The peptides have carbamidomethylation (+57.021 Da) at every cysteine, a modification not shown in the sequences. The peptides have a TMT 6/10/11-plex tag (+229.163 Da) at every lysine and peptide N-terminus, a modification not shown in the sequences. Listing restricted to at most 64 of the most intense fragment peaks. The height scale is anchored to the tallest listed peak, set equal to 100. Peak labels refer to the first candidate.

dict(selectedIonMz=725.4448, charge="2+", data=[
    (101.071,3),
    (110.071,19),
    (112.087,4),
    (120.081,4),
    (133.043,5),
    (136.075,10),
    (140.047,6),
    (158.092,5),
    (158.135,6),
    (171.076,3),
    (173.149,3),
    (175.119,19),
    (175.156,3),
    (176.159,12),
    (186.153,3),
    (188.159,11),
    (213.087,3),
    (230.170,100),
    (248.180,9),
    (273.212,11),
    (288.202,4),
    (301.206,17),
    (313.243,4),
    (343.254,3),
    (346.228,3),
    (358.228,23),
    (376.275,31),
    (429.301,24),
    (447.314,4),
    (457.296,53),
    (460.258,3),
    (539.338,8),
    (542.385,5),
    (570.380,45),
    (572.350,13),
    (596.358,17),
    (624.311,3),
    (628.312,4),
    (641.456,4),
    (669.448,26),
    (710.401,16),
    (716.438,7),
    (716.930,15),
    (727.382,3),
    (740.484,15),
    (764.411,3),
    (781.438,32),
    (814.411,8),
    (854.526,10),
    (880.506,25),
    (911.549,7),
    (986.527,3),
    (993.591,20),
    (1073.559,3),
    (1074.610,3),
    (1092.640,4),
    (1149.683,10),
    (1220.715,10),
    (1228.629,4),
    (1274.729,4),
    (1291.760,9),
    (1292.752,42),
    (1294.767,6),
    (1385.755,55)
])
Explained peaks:
  376.275 y1 +K
  539.338 y2 +Y
  596.358 y3 +G
  710.401 y4 +N
  781.438 y5 +A
  880.506 y6 +V
  993.591 y7 +I
  1149.683 y9 +GV
  301.206 b1 +A
  358.228 b2 +G
  457.296 b3 +V
  570.380 b4 +I
  669.448 b5 +V
  740.484 b6 +A
  854.526 b7 +N
  911.549 b8 +G
  1074.610 b9 +Y
  764.411 y5-NH3
  273.212 a1
  429.301 a3
  542.385 a4
  641.456 a5
  716.438 precursor-H2O++
  716.930 precursor-NH3++
  136.075 imm. Y
  230.170 cleaved tag
Proposed peptide: AGVIVANGYK [very strong]
Modified residues: only the fixed ones; Elemental formula: C61[13C]8H114N14[15N]2O17; Monoisotopic mass: 1448.8757 Da; Error: -0.4 ppm; Cleavages seen: 9 of 9; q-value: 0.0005; Taxon: Nematostella vectensis

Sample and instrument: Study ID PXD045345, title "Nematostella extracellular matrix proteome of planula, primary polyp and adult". Derived from Nematostella vectensis. Conditions of this sample: material: decellularized mesoglea (extracellular matrix). Enzyme: trypsin. Instrument of acquisition: Q Exactive.